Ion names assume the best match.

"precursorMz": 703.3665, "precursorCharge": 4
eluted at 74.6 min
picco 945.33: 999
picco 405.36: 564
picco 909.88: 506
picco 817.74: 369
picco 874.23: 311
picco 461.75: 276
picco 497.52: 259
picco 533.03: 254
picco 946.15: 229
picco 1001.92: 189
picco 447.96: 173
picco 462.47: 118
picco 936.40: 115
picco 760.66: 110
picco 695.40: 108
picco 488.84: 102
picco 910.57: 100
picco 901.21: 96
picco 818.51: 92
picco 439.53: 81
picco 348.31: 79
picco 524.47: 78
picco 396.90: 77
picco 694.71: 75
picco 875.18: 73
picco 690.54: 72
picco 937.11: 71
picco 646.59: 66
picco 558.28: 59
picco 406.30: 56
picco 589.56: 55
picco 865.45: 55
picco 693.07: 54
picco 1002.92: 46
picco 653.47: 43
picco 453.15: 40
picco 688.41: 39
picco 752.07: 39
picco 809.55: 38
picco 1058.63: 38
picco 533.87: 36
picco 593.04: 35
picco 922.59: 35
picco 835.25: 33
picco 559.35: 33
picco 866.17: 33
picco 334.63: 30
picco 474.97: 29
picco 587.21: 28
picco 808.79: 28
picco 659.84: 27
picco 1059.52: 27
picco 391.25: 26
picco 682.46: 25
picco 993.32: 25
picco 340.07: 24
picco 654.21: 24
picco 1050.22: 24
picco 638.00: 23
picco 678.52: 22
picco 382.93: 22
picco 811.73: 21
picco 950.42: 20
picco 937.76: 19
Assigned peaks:
835.25: y8
760.66: y14^2+
817.74: y15^2+ +N
874.23: y16^2+ +L
909.88: y17^2+ +A
1001.92: y19^2+ +IA
1058.63: y20^2+ +N
558.28: b4
695.40: b5 +H
405.36: b6^2+ +N
497.52: b8^2+ +IA
533.03: b9^2+ +A
461.75: b7^2+ or y9^2+
945.33: y18^2+ or b16^2+
Call: [Carbamyl]-MRINHNIAALNTLNRLSSNNSASQK
Match confidence: probable, 85%
Modified residues: carbamylation on the N-terminus
Molecular formula: C114H196N42O39S
Error: +0.1 ppm
Source protein: Flagellin (hag, P02968)
Organism: Bacillus subtilis

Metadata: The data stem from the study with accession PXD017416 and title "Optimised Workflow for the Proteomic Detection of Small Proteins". The biological source of the sample is Bacillus subtilis subsp. subtilis str. 168. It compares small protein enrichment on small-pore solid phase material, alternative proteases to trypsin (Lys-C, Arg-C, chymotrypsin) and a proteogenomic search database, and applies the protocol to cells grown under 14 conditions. Experimental condition: strain: 168 trp+; material: cells; extract: Lys-C digest; method: LTQ Orbitrap Elite, CID. Peptides were generated by digestion with trypsin. Fragmentation used: CID. Fragments were measured at unit resolution, so match them within 0.5 m/z.